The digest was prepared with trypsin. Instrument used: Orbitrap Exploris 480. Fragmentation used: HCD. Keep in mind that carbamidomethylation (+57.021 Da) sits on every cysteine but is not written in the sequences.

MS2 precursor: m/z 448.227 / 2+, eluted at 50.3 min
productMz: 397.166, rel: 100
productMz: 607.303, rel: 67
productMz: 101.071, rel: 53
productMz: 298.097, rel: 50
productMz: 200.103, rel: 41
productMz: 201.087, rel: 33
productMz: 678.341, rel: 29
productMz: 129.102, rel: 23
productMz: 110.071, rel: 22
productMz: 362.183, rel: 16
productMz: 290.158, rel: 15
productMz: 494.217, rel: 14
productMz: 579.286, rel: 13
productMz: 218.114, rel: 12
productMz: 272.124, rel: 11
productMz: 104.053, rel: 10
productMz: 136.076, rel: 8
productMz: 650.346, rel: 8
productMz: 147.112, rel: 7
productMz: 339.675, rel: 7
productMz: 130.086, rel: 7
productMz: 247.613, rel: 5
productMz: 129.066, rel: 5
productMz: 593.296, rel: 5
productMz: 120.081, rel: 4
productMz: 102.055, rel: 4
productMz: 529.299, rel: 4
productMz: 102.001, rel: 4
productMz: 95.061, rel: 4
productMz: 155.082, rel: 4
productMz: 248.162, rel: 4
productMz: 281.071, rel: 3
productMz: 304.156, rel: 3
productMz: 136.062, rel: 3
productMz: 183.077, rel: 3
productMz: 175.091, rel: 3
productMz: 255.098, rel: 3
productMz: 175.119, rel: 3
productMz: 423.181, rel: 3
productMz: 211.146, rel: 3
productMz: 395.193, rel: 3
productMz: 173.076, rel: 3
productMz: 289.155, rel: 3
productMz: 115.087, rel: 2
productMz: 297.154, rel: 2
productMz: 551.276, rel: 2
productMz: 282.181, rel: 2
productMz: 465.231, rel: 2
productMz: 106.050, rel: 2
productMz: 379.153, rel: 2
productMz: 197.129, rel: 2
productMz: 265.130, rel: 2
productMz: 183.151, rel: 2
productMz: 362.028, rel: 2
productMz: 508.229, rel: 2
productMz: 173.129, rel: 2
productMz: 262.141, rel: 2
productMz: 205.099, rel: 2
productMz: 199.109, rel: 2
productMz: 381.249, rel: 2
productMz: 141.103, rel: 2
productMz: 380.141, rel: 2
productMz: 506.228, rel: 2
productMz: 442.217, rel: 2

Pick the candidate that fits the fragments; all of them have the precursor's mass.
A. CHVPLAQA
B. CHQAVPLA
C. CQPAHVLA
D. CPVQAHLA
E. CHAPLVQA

Pick A, CHVPLAQA. Matching b and y ions: 10 for A, 1 for B, 0 for C, 0 for D and 4 for E.

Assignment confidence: highly likely, 95%
Ion assignments: 101.07 = immonium Q, 110.07 = immonium H, 183.15 = PL-CO internal, 197.13 = VP internal, 200.10 = y2-H2O, 201.09 = y2-NH3, 211.15 = PL internal, 218.11 = y2, 247.61 = b4 2+, 272.12 = y3-NH3, 282.18 = PLA internal, 289.16 = y3, 298.10 = b2, 304.16 = b5 2+, 339.68 = b6 2+, 379.15 = b3-H2O, 381.25 = VPLA internal, 395.19 = b7-NH3 2+, 397.17 = b3, 494.22 = b4, 607.30 = b5, 650.35 = a6, 678.34 = b6